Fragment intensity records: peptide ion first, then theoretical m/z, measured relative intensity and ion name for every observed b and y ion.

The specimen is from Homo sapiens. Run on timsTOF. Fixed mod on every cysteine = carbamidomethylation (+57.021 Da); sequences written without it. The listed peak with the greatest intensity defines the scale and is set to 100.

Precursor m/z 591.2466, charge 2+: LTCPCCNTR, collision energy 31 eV
550.240 47 y4
632.253 83 b5
710.271 42 y5
807.324 100 y6
967.354 60 y7
1068.402 49 y8

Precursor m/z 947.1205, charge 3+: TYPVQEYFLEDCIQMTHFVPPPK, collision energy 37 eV
265.118 43 b2
341.218 26 y3
362.171 34 b3
438.271 44 y4
461.239 30 b4
461.761 56 y8(2+)
537.340 36 y5
589.298 20 b5
591.310 22 y10(2+)
684.408 29 y6
718.341 45 b6
727.868 31 y12(2+)
785.381 22 y13(2+)
849.903 37 y14(2+)
881.404 20 b7
906.445 32 y15(2+)
922.515 14 y8
979.979 33 y16(2+)
1028.472 29 b8
1061.510 55 y17(2+)
1126.032 19 y18(2+)
1141.556 18 b9
1152.011 32 b18(2+)
1181.614 15 y10
1190.061 55 y19(2+)
1201.545 21 b19(2+)
1239.595 26 y20(2+)
1288.122 100 y21(2+)
1545.657 18 b12

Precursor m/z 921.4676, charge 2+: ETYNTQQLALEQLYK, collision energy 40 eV
394.161 51 b3
423.260 84 y3
508.204 18 b4
551.319 23 y4
609.251 40 b5
680.361 27 y5
737.310 27 b6
793.445 100 y6
864.483 31 y7
865.369 50 b7
977.567 25 y8
978.453 50 b8
1049.490 36 b9
1105.625 29 y9
1233.684 21 y10
1334.731 30 y11
1448.774 26 y12

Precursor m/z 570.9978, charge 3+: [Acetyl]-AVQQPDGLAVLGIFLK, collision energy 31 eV
341.182 42 b3
345.731 100 y6(2+)
407.265 90 y3
469.241 82 b4
487.326 70 y9(2+)
520.349 88 y4
577.371 56 y5
681.320 50 b6
690.455 50 y6
738.342 45 b7
789.523 50 y7
851.426 95 b8
860.560 77 y8
922.463 41 b9
1021.531 49 b10
1030.666 46 y10

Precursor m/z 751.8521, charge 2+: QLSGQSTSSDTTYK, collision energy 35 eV
242.150 70 b2
386.203 61 b4
411.224 42 y3
512.271 23 y4
514.262 34 b5
601.294 48 b6
702.342 32 b7
714.330 36 y6
789.374 43 b8
801.362 32 y7
902.410 31 y8
989.442 22 y9
991.433 27 b10
1117.501 45 y10
1174.522 19 y11
1261.554 100 y12

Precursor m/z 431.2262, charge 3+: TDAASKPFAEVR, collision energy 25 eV
288.119 63 b3
359.156 44 b4
403.230 41 y3
502.780 100 y9(2+)
621.336 78 y5
718.388 63 y6
933.515 34 y8
1004.552 75 y9